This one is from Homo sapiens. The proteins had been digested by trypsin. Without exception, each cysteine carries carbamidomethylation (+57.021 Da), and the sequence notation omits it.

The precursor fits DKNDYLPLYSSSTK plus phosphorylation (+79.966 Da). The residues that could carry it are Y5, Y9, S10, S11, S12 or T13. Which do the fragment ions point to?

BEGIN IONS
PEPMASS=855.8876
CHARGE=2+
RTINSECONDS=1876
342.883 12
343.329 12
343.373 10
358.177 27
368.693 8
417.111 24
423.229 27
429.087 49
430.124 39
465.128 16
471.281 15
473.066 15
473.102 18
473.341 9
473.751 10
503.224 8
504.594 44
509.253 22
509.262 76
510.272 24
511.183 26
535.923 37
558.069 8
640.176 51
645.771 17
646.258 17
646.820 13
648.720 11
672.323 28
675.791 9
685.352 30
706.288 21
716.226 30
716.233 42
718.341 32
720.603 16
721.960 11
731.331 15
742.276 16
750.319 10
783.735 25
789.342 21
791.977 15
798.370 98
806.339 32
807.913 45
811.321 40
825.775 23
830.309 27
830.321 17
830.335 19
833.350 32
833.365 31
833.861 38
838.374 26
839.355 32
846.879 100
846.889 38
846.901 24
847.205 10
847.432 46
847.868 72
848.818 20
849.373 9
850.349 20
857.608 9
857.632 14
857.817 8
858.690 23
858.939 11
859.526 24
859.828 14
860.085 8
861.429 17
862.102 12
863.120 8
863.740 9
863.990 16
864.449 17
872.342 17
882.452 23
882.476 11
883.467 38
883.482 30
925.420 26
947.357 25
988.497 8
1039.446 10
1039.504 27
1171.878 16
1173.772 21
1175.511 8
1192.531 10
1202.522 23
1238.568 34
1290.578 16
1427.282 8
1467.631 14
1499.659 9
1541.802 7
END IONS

y(6) at 672.323, b(5) at 716.226 and y(8) at 882.452 can be explained by Y5 but not by Y9. y(6) at 672.323, b(5) at 716.226 and y(8) at 882.452 can be matched with the modification on Y5, but not with it on S10. Looking at y(6) at 672.323, b(5) at 716.226 and y(8) at 882.452, the match is with Y5, not with S11. Site assignment: Y5 (DKNDY[+79.9663]LPLYSSSTK).

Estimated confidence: 0.99
Annotated peaks:
* 358.177 = b(3)
* 509.253 = y(5)
* 672.323 = y(6)
* 716.226 = b(5)
* 798.370 = y(13)²⁺
* 846.879 = precursor-H2O²⁺
* 864.449 = y(8)-H2O
* 882.452 = y(8)
* 1039.446 = b(8)
* 1202.522 = b(9)
* 1238.568 = y(10)
* 1467.631 = y(12)